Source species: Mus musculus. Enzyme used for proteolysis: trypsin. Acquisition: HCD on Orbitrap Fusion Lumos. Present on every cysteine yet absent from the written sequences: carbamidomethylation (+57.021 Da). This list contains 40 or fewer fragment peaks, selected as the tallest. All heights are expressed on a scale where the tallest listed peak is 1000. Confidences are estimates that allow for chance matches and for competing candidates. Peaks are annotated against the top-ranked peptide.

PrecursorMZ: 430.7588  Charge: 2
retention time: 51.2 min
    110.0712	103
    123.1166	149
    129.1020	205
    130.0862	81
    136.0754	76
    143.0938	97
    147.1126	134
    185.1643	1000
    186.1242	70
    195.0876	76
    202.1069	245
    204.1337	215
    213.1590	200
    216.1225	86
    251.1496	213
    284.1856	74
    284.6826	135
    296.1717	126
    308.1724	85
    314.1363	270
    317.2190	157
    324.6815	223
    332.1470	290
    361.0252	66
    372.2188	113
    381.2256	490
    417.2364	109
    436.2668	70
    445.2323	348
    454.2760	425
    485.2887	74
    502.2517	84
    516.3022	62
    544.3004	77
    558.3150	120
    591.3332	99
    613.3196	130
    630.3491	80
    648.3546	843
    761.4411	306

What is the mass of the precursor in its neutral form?
(m/z − 1.00728) × 2 = 859.503 Da.

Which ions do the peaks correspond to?
y1 = 147.1126; y2 = 204.1337; y3 = 317.2190; y4 = 454.2760; y5 = 591.3332; y5^2 = 296.1717; y6 = 648.3546; y6^2 = 324.6815; y7 = 761.4411; y7^2 = 381.2256; b2 = 213.1590; b5 = 544.3004; y1-H2O = 129.1020; y1-NH3 = 130.0862; y2-H2O = 186.1242; y4-H2O = 436.2668; a2 = 185.1643; a5 = 516.3022; internal-GH = 195.0876; internal-HL = 251.1496; internal-LGH = 308.1724; internal-GHH = 332.1470; internal-LGHH = 445.2323; immonium H = 110.0712

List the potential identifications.
VLGHHLGK - 99%

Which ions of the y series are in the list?
y1, y2, y3, y4, y5, y6 and y7.